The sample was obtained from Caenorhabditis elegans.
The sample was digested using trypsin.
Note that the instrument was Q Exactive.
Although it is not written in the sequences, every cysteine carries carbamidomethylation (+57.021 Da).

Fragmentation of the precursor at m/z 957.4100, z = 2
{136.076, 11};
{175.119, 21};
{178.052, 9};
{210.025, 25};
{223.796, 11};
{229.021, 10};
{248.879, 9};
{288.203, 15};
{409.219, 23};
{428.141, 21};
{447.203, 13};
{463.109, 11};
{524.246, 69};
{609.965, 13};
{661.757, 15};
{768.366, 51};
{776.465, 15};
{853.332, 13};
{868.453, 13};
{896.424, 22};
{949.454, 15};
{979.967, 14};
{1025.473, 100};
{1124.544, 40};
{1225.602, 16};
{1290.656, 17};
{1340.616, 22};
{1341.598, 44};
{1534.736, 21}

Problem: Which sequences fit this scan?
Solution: ENSDQDTVEQMIDSFR
Assignment confidence: very strong

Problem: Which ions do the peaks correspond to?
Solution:
1025.47,y(8)
524.25,y(4)
768.37,y(6)
1124.54,y(9)
409.22,y(3)
1340.62,y(11)
896.42,y(7)
175.12,y(1)
428.14,b(4)-H2O

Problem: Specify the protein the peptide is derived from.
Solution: Alpha-actinin, sarcomeric (atn-1, Q23158), residues 850 to 865.

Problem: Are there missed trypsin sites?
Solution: No.

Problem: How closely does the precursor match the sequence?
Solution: The m/z calculates to 957.4127, so the error is -2.8 ppm.

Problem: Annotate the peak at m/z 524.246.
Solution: m/z 524.246 is labelled y(4), which refers to the last 4 residues (DSFR), charge 1+.